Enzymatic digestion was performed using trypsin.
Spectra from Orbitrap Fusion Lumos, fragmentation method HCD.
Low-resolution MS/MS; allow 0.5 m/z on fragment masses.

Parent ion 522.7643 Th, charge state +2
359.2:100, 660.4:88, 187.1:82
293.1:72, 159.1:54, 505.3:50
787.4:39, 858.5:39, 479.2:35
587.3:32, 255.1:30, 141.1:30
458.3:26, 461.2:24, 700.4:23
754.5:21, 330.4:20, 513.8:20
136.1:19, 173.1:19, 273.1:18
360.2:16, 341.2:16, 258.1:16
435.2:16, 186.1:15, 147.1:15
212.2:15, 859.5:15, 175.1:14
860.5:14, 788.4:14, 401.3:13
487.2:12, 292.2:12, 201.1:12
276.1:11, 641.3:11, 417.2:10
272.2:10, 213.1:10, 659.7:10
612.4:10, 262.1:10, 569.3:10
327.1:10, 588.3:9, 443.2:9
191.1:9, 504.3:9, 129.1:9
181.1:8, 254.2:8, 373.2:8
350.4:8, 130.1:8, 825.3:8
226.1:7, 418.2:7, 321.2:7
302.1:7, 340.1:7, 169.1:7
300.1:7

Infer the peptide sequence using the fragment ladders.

Taking the precursor at m/z 522.7643 with its charge of 2+, we get a neutral mass of 1043.514 Da.

y ladder, read from the C-terminal end, beginning with water plus a proton (19.018):
y1 147.1: +128.1 = K/Q
y2 262.1: +115.0 = D
y3 359.2: +97.1 = P
y4 458.3: +99.1 = V
y5 587.3: +129.0 = E
y6 700.4: +113.1 = L/I
y7 787.4: +87.0 = S
y8 858.5: +71.1 = A
From the final y ion to the full peptide (MH+): 186.0 = a mass that would fit W, or A + D, or E + G, or S + V

The b ladder begins at 1.007 (a proton) and is read from the N-terminus:
b(n) 187.1: +186.1 = a mass that would fit W, or A + D, or E + G, or S + V
b(n) 258.1: +71.0 = A

Putting the steps together: [186.1]ASLEVPD(K/Q). This is not a full sequence. L stands for leucine or isoleucine, which have the same mass.

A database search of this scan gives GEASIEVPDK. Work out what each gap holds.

- GE: calculated 186.064, observed 186.1
Its calculated mass is 1043.514 Da, and the precursor gives 1043.514.

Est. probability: 0.99
Explained peaks: y1 = 147.1, y2 = 262.1, y3 = 359.2, y4 = 458.3, y5 = 587.3, y6 = 700.4, y7 = 787.4, y8 = 858.5, b2 = 187.1, b3 = 258.1, y1-H2O = 129.1, y3-H2O = 341.2, b2-H2O = 169.1, b4-H2O = 327.1, a2 = 159.1, b6-H2O or y5-H2O = 569.3, prec-H2O²⁺ = 513.8, y3 isotope = 360.2, y5 isotope = 588.3, y7 isotope = 788.4, y8 isotope = 859.5